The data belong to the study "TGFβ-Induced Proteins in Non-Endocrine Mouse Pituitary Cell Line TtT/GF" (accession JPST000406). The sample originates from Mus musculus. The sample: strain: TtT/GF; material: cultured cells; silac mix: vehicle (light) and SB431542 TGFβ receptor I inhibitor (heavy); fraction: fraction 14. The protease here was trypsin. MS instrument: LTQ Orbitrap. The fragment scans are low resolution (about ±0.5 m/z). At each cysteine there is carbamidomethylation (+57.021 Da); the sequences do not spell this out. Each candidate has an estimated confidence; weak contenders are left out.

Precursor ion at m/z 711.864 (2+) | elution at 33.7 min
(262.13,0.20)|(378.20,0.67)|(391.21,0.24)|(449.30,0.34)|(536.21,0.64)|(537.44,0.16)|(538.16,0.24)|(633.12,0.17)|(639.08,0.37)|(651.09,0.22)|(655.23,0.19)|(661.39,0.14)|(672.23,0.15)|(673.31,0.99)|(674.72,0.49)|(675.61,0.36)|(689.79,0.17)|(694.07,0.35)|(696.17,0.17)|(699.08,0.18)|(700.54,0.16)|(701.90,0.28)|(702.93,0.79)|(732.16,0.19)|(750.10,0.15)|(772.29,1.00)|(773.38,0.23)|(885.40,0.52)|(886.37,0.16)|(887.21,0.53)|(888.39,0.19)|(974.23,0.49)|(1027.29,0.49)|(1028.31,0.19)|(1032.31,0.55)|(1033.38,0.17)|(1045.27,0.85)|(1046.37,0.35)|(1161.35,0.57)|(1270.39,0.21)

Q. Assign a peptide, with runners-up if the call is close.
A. TCEFIVHSAPQK[+6.0201]
Confidence in the match: 0.99

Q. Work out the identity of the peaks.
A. y3+ at 378.20; y4+ at 449.30; y5+ at 536.21; y6+ at 673.31; y7+ at 772.29; y8+ at 885.40; y9+ at 1032.31; y10+ at 1161.35; y11++ at 661.39; b2+ at 262.13; b3+ at 391.21; b4+ at 538.16; b5+ at 651.09; b6+ at 750.10; b7+ at 887.21; b8+ at 974.23; b9+ at 1045.27; b11+ at 1270.39; y6-H2O+ at 655.23; b5-H2O+ at 633.12; b6-H2O+ at 732.16; b9-H2O+ at 1027.29; prec-H2O++ at 702.93; y7+ 13C at 773.38; y8+ 13C at 886.37; b7+ 13C at 888.39; b9-H2O+ 13C at 1028.31; y9+ 13C at 1033.38; b9+ 13C at 1046.37